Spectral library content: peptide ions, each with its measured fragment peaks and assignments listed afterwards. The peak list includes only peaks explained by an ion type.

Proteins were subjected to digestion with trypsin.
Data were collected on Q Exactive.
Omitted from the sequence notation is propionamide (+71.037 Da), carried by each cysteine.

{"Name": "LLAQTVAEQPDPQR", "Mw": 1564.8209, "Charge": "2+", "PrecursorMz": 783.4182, "peaks": [[101.07, 11.6, "imm. Q"], [173.13, 4.2, "TV-CO internal"], [175.12, 17.8, "y1"], [185.13, 5.1, "LA internal"], [199.18, 34.9, "a2"], [200.10, 15.2, "AQ internal"], [201.12, 5.4, "TV internal"], [212.10, 6.3, "QT-H2O internal"], [227.18, 36.7, "b2"], [230.11, 4.8, "QT internal"], [283.14, 11.1, "AQT-H2O internal"], [298.21, 10.0, "b3"], [301.15, 9.5, "AQT internal"], [313.19, 6.3, "LAQ internal"], [383.20, 10.0, "y3-NH3"], [400.23, 100.0, "y3"], [509.31, 5.0, "b5-H2O"], [595.28, 4.4, "y5-NH3"], [612.31, 34.2, "y5"], [740.37, 21.2, "y6"], [869.41, 24.1, "y7"], [940.45, 60.6, "y8"], [1039.52, 30.0, "y9"], [1140.57, 34.2, "y10"], [1268.62, 11.4, "y11"], [1339.67, 13.6, "y12"]]}
Posterior probability: 0.99

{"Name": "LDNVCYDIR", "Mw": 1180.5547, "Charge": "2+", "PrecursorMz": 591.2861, "peaks": [[136.08, 37.4, "imm. Y"], [158.09, 7.6, "y1-NH3"], [175.12, 36.6, "y1"], [201.12, 25.7, "a2"], [229.12, 37.1, "b2"], [230.08, 11.5, "DN internal"], [288.20, 100.0, "y2"], [343.16, 29.9, "b3"], [453.14, 8.2, "CYD internal"], [566.29, 20.1, "y4"], [740.34, 89.0, "y5"], [839.41, 22.9, "y6"], [953.45, 29.8, "y7"], [1051.45, 7.6, "y8-NH3"], [1068.48, 25.0, "y8"]]}
Posterior probability: 0.99